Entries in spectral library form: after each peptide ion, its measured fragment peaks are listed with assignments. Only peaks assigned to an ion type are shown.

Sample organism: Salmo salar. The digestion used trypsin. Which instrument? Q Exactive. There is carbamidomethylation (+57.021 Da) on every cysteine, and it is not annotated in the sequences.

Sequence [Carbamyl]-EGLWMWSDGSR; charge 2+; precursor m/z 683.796
- 159.092:55.6 <W immonium>
- 173.055:47.3 <b1+>
- 230.076:100.0 <b2+>
- 315.165:35.7 <a3+>
- 318.127:6.6 <int WM>
- 319.171:70.6 <y3+>
- 343.160:60.8 <b3+>
- 434.194:6.2 <y4+>
- 504.203:7.1 <y5-NH3+>
- 521.231:36.4 <y5+>
- 529.236:22.8 <b4+>
- 707.308:76.9 <y6+>
- 838.348:71.9 <y7+>
- 1024.427:73.3 <y8+>
- 1137.512:6.3 <y9+>
Assignment confidence: 90%

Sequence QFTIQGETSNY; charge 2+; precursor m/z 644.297
- 182.081:84.2 <y1+>
- 248.139:52.4 <a2+>
- 276.134:65.1 <b2+>
- 279.097:52.1 <y2-NH3+>
- 296.125:42.8 <y2+>
- 315.128:39.8 <int QGE>
- 359.172:100.0 <b3-H2O+>
- 377.182:52.3 <b3+>
- 472.256:52.1 <b4-H2O+>
- 490.269:24.8 <b4+>
- 600.314:57.5 <b5-H2O+>
- 618.330:17.6 <b5+>
- 657.334:30.1 <b6-H2O+>
- 658.328:40.2 <b6-NH3+>
- 675.342:7.9 <b6+>
- 786.381:48.7 <b7-H2O+>
- 804.392:15.3 <b7+>
Assignment confidence: 99%

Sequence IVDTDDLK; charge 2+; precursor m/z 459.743
- 185.165:100.0 <a2+>
- 217.082:26.8 <int DT>
- 260.197:53.9 <y2+>
- 332.107:29.5 <int DTD>
- 375.224:20.9 <y3+>
- 447.135:49.5 <int DTDD>
- 490.251:11.1 <y4+>
- 591.297:30.9 <y5+>
- 688.317:3.4 <y6-H2O+>
- 706.324:92.9 <y6+>
- 805.393:38.3 <y7+>
Assignment confidence: 99%